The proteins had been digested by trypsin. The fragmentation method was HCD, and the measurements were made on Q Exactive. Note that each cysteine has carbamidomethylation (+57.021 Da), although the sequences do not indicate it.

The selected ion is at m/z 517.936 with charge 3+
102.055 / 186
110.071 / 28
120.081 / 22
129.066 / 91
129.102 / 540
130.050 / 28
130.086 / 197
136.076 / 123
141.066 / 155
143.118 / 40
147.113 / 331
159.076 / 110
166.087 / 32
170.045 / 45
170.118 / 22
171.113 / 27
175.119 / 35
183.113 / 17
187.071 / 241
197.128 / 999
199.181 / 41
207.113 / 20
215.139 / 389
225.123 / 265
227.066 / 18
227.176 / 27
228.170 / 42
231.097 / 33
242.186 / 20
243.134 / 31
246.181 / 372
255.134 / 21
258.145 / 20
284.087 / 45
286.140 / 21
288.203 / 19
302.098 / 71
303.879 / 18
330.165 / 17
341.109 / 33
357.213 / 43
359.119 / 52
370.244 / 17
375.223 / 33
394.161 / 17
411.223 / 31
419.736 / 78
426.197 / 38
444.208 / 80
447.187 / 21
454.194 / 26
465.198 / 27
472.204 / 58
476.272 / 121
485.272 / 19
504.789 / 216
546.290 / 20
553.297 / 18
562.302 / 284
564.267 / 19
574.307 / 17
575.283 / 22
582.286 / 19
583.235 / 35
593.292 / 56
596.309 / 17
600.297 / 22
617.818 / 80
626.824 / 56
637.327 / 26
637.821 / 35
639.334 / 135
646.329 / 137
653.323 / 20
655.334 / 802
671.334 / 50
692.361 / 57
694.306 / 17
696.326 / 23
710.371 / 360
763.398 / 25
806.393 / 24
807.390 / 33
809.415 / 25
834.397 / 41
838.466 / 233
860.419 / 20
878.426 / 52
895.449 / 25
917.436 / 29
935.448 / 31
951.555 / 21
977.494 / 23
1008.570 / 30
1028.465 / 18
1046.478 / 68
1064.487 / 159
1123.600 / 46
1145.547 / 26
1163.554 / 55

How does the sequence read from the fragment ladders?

Neutral mass 1550.786 Da (precursor m/z 517.936, 3+).

y-ion series, C-terminus onward, starting at 19.018 (water plus a proton):
y1 147.113: +128.095 = K
y2 246.181: +99.068 = V
y3 375.223: +129.042 = E
y4 476.272: +101.049 = T
y5 639.334: +163.062 = Y
y6 710.371: +71.037 = A
y7 838.466: +128.095 = K
y8 951.555: +113.089 = L/I
y9 1008.570: +57.015 = G
y10 1123.600: +115.030 = D
MH+ exceeds the last y ion by 428.19, corresponding to an unread stretch

So far the sequence reads <428.19>DGLKAYTEVK, with masses in place of the unread parts. Read L as L or I.

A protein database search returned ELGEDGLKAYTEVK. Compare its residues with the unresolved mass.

ELGE accounts for the 428.19 gap (calc. 428.191).
Its calculated mass is 1550.783 Da, and the precursor gives 1550.786.

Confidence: 99%
Ion assignments: [(655.334, "y12++"), (129.102, "y1-H2O"), (215.139, "a2"), (246.181, "y2"), (710.371, "y6"), (147.113, "y1"), (562.302, "y10++"), (225.123, "b2-H2O"), (187.071, "internal-GE"), (838.466, "y7"), (504.789, "y9++"), (130.086, "y1-NH3"), (102.055, "a1"), (646.329, "y12-H2O++"), (639.334, "y5"), (136.076, "imm(Y)"), (476.272, "y4"), (159.076, "internal-GE-CO"), (617.818, "y11-H2O++"), (419.736, "y7++"), (302.098, "internal-GED"), (692.361, "y6-H2O"), (626.824, "y11++"), (359.119, "internal-GEDG"), (1123.600, "y10"), (284.087, "internal-GED-H2O"), (357.213, "y3-H2O"), (228.170, "y2-H2O"), (143.118, "internal-LG-CO"), (583.235, "b6-H2O"), (375.223, "y3"), (231.097, "internal-TE"), (411.223, "y7-NH3++"), (243.134, "b2"), (1008.570, "y9"), (465.198, "internal-AYTE"), (171.113, "internal-LG"), (895.449, "b9-H2O"), (951.555, "y8"), (286.140, "internal-DGL"), (242.186, "internal-LK"), (553.297, "y10-H2O++"), (370.244, "internal-GLKA"), (394.161, "internal-YTE"), (330.165, "internal-TEV")]